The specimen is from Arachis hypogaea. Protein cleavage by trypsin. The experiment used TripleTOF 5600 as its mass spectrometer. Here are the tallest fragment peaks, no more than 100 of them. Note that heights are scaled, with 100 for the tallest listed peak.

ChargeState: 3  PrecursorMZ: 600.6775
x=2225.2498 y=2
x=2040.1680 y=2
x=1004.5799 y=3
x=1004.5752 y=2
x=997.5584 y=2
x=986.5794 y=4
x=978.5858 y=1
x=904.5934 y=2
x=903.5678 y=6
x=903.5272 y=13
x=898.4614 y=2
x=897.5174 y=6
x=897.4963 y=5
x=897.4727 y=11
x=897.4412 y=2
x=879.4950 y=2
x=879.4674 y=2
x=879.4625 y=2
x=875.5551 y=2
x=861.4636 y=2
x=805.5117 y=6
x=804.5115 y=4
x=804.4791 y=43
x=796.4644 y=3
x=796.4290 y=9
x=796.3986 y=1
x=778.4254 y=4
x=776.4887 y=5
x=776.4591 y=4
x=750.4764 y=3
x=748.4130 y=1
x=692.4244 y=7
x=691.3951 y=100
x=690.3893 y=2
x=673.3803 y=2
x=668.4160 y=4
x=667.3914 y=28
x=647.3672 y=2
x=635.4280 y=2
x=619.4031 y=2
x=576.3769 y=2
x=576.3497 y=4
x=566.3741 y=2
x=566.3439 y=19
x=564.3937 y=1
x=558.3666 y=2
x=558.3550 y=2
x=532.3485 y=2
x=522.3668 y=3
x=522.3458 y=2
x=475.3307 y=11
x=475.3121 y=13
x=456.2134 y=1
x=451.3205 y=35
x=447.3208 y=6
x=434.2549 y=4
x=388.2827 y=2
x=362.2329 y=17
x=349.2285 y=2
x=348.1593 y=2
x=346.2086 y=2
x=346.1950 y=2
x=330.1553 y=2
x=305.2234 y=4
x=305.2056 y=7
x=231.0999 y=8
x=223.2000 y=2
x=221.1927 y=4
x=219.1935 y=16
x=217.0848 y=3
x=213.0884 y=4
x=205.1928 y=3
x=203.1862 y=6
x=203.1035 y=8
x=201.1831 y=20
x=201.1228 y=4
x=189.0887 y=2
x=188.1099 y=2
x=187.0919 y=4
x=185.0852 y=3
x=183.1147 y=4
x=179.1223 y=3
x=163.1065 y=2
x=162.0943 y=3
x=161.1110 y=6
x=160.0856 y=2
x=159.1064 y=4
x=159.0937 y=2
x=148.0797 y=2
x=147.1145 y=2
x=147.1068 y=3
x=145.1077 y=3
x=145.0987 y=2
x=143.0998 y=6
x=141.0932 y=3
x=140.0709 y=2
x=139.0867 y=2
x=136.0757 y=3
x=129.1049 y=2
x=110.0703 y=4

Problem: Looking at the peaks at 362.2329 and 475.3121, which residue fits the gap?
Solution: Here the gap is 113.0792, a match for leucine or isoleucine (L/I) with its residue mass of 113.0841.

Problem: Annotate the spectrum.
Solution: 201.1228 is internal VT; 362.2329 is b1; 447.3208 is a2; 451.3205 is y1; 475.3121 is b2; 558.3550 is b3-H2O; 566.3439 is y2; 576.3769 is b3; 667.3914 is y3; 673.3803 is b4-H2O; 691.3951 is b4; 778.4254 is y4-H2O; 796.4290 is y4; 804.4791 is b5; 879.4674 is y5-H2O; 897.4727 is y5; 903.5272 is b6; 986.5794 is b7-H2O; 1004.5799 is b7

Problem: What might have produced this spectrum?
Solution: [iTRAQ8plex]-GLTDLVTETDK[iTRAQ8plex]
Assignment confidence: 0.99